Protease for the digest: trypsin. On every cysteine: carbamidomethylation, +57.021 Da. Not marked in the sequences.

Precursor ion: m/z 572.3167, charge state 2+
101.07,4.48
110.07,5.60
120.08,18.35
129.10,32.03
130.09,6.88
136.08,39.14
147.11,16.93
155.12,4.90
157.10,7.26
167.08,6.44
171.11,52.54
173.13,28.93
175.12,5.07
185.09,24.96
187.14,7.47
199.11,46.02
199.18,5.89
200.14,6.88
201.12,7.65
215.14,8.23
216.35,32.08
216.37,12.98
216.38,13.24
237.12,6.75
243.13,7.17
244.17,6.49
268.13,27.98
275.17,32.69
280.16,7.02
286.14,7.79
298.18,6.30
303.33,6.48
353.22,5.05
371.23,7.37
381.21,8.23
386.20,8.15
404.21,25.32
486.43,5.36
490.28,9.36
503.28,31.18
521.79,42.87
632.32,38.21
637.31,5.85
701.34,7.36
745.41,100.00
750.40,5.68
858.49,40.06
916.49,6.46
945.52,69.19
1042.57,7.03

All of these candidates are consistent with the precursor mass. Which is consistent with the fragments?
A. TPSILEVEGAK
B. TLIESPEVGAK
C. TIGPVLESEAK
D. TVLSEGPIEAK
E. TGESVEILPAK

Candidate A: TPSILEVEGAK. Matched b and y ions stand at 12 for A, 6 for B, 4 for C, 4 for D and 3 for E.

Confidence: 99%
Explained peaks: 147.11 (y1), 275.17 (y3), 404.21 (y4), 503.28 (y5), 632.32 (y6), 745.41 (y7), 858.49 (y8), 945.52 (y9), 1042.57 (y10), 521.79 (y10²⁺), 199.11 (b2), 286.14 (b3), 129.10 (y1-H2O), 130.09 (y1-NH3), 200.14 (y2-H2O), 201.12 (y2-NH3), 386.20 (y4-H2O), 268.13 (b3-H2O), 381.21 (b4-H2O), 171.11 (a2), 157.10 (internal PS-CO), 167.08 (internal PS-H2O), 185.09 (internal PS), 215.14 (internal LE-CO), 243.13 (internal LE), 280.16 (internal PSI-H2O), 298.18 (internal PSI)